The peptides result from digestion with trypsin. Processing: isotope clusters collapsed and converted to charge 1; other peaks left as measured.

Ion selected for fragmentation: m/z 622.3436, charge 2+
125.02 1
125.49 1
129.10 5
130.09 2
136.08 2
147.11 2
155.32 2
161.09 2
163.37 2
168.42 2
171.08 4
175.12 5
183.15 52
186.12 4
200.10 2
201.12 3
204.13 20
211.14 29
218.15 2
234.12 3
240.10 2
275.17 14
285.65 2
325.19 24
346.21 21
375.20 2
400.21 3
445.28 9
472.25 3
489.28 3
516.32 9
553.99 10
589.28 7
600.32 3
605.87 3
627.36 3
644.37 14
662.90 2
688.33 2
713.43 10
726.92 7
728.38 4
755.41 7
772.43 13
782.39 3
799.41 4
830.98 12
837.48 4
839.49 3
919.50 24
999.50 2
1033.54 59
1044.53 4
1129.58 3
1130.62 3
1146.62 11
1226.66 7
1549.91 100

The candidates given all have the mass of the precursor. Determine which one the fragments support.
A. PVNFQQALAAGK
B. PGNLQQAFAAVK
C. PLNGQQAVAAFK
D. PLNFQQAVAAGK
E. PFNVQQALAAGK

PLNFQQAVAAGK (D). Matches among the b and y ions: 5 for A, 2 for B, 6 for C, 17 for D and 5 for E.

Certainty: almost certain, 99%
Peaks accounted for:
- 147.11: y1
- 204.13: y2
- 275.17: y3
- 346.21: y4
- 445.28: y5
- 516.32: y6
- 644.37: y7
- 772.43: y8
- 919.50: y9
- 1033.54: y10
- 1146.62: y11
- 211.14: b2
- 325.19: b3
- 472.25: b4
- 600.32: b5
- 728.38: b6
- 799.41: b7
- 129.10: y1-18
- 130.09: y1-17
- 186.12: y2-18
- 755.41: y8-17
- 1129.58: y11-17
- 782.39: b7-17
- 183.15: a2
- 200.10: QA internal
- 375.20: LNF internal